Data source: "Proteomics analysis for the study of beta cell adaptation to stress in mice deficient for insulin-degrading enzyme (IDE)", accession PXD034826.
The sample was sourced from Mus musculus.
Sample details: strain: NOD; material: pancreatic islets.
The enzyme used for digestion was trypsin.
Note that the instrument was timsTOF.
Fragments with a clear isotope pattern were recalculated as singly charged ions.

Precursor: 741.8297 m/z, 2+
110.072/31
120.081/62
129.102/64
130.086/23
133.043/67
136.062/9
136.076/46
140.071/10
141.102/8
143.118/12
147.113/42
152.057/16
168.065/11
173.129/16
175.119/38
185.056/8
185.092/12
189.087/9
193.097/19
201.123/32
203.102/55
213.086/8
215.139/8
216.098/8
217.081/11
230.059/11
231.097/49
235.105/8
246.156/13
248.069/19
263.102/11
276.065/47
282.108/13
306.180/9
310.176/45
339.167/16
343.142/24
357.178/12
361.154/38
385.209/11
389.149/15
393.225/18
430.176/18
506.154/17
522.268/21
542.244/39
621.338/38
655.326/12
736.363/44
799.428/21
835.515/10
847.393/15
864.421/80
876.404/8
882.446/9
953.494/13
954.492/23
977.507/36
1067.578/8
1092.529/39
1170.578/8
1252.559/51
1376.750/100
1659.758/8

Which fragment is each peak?
120.081 [immonium F]; 133.043 [immonium C(cam)]; 175.119 [y1]; 203.102 [a2]; 213.086 [b2-H2O]; 231.097 [b2]; 246.156 [y2]; 357.178 [internal DIQ]; 389.149 [internal C[+57.0215]DI]; 393.225 [y3]; 506.154 [b4]; 522.268 [y4]; 621.338 [y5]; 736.363 [y6]; 847.393 [y7-NH3]; 864.421 [y7]; 977.507 [y8]; 1092.529 [y9]; 1252.559 [y10]

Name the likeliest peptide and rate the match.
1. TEC[+57.0215]DIQDVEFAR (99%)

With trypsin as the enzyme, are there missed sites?
Missed sites: 0.

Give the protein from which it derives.
Coronin-7 (Coro7, Q9D2V7), residues 785 to 796.

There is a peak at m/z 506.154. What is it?
The peak at m/z 506.154 is b4: the first 4 residues (TECD), charge 1+.

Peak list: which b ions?
b2 and b4.